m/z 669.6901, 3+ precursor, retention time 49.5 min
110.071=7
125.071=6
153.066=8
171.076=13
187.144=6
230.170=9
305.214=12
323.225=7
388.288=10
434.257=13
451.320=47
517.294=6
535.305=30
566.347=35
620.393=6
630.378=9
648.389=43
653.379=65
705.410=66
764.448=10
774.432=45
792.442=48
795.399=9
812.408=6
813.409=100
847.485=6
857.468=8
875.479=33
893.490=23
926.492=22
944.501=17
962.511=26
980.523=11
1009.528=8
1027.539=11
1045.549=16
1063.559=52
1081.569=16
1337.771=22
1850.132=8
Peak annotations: 305.214 is cleaved tag, 434.257 is b1, 451.320 is y1, 517.294 is b2-H2O, 535.305 is b2, 566.347 is y2, 620.393 is a3, 630.378 is b3-H2O, 648.389 is b3, 653.379 is y3, 705.410 is b4, 764.448 is a5, 774.432 is b5-H2O, 792.442 is b5, 795.399 is y4-H2O, 813.409 is y4, 875.479 is b6-H2O, 893.490 is b6, 926.492 is y5, 962.511 is b7-H2O, 980.523 is b7, 1009.528 is y6-H2O, 1027.539 is y6, 1063.559 is b8-H2O, 1081.569 is b8
Potential peptides:
1) (tmtpro)-ETLGSTSTIC(cam)SDK(tmtpro) [confident]
Formula: C71[13C]14H145N17[15N]4O31S; Monoisotopic mass: 2006.0487 Da; Precursor mass error: -0.1 ppm; Share of listed intensity explained: 83%; Backbone bonds with an ion: 12 of 12; Observed mass: 2006.048 Da; Order taken from the database: none

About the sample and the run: The sample under study is from Rattus norvegicus. Conditions of this sample: material: hippocampus; time: young adult (8 weeks old at start); tmt mix: ethanol gavage and water gavage rats; fraction: 21. Enzyme: trypsin. These spectra were measured on Q Exactive HF.